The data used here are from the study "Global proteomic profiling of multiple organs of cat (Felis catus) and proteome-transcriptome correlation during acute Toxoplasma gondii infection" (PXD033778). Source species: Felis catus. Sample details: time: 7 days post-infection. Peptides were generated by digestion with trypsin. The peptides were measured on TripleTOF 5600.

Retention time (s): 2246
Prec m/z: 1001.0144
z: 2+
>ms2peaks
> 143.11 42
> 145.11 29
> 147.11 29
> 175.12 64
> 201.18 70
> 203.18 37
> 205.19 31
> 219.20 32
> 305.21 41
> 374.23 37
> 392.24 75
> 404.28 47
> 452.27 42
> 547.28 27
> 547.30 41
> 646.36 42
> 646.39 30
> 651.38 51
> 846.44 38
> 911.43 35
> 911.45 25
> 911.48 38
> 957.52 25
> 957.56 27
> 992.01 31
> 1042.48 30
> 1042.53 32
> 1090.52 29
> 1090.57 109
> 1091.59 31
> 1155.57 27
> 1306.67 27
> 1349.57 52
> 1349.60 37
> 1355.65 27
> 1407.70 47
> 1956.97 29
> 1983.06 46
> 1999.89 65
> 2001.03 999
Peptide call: [+304.2054]-STTTTDMIAEVGPAFR, probability 99%
Mods: an iTRAQ 8-plex tag on the N-terminus | Monoisotopic mass: 2000.0191 Da | Protein: ATP-dependent (S)-NAD(P)H-hydrate dehydratase (CARKD, A0ABI7WHA6) | Protein's organism: Felis catus | Residues whose order the peaks leave open: T5-D6, M7-I8, A9-E10, G12-F15
Peak assignments:
mz,ion
175.12,y1
305.21,tag ion
392.24,b1
547.30,y5
646.36,y6
846.44,y8
911.48,b6
992.01,parent-H2O++
1090.57,y10
1155.57,b8
1306.67,y12
1355.65,b10
1407.70,y13
2001.03,parent